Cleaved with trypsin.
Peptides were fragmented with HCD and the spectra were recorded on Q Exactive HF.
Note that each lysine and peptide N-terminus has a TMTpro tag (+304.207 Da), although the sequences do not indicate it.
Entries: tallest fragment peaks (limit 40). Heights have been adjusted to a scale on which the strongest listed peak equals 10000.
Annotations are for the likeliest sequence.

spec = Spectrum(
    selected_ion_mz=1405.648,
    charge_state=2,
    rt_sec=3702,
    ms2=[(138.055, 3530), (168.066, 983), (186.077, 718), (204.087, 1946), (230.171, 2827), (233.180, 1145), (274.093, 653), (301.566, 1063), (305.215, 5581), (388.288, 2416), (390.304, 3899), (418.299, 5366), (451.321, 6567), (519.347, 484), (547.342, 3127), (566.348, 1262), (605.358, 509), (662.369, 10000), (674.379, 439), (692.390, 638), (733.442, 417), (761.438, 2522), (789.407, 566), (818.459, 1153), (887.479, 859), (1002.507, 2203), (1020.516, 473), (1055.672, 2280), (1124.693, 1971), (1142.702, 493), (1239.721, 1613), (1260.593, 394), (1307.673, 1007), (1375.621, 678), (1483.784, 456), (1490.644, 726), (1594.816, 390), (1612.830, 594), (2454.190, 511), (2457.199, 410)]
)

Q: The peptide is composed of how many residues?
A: It has 16 residues.

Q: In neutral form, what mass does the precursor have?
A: 2809.281 Da. Working: subtract the proton mass 1.00728 from the m/z, then multiply by 2.

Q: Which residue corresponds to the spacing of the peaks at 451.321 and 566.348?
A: A residue mass of 115.027, that of aspartate (D), matches the observed gap of 115.027.

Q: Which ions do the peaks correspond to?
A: y1 451.321 | y2 566.348 | y4 1055.672 | b1 418.299 | b2 547.342 | b3 662.369 | b4 761.438 | b5 818.459 | y5-H3PO4 1124.693 | y6-H3PO4 1239.721 | y8-H3PO4 1483.784 | y9-H3PO4 1612.830 | b6-H3PO4 887.479 | b7-H3PO4 1002.507 | b9-H3PO4 1260.593 | b10-H3PO4 1375.621 | b11-H3PO4 1490.644 | a1 390.304 | a2 519.347 | a4 733.442 | int GKD 605.358 | cleaved tag 305.215

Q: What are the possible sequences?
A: IEDVGS(ph)DEEDDS(ph)GKDK
Reliability: 99%
Not ruled out: none in contention

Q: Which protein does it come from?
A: Heat shock protein HSP 90-beta (Hsp90ab1, P11499), residues 250 to 265.

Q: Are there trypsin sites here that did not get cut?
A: After K14; 1 in total.

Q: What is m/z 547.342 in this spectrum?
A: m/z 547.342 is due to b2, that is, the first 2 residues (IE), charge 1+.

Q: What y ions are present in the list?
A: y1, y2 and y4.